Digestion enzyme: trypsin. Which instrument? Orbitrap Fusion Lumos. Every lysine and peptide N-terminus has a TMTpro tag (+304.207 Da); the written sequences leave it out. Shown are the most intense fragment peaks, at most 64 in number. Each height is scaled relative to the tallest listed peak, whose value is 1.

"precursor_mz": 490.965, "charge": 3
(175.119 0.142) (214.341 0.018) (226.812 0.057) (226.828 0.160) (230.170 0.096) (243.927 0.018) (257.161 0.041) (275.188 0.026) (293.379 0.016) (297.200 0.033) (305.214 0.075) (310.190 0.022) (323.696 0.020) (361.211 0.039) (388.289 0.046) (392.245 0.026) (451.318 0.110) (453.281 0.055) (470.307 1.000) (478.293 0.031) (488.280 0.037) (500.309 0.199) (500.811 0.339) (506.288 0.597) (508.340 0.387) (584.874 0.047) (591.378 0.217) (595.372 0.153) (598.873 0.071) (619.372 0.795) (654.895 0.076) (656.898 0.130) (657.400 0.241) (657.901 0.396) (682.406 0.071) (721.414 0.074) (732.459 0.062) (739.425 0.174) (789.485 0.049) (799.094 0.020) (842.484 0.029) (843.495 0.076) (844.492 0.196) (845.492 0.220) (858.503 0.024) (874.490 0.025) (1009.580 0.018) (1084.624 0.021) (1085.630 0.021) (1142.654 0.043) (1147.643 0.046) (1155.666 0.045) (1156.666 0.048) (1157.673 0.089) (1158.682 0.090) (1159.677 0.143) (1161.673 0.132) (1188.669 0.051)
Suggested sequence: SNLLGSSGK
Confidence in the match: 0.99
Formula: C51[13C]14H113N13[15N]4O20
Intensity explained: 39%
Residues the ladder does not order: none
What each peak is:
305.21 → cleaved tag
361.21 → y(5)-H2O++
392.25 → b(1)+
451.32 → y(1)+
478.29 → a(2)+
488.28 → b(2)-H2O+
506.29 → b(2)+
508.34 → y(2)+
591.38 → a(3)+
595.37 → y(3)+
619.37 → b(3)+
682.41 → y(4)+
721.41 → y(5)-H2O+
732.46 → b(4)+
739.43 → y(5)+
789.49 → b(5)+
858.50 → b(6)-H2O+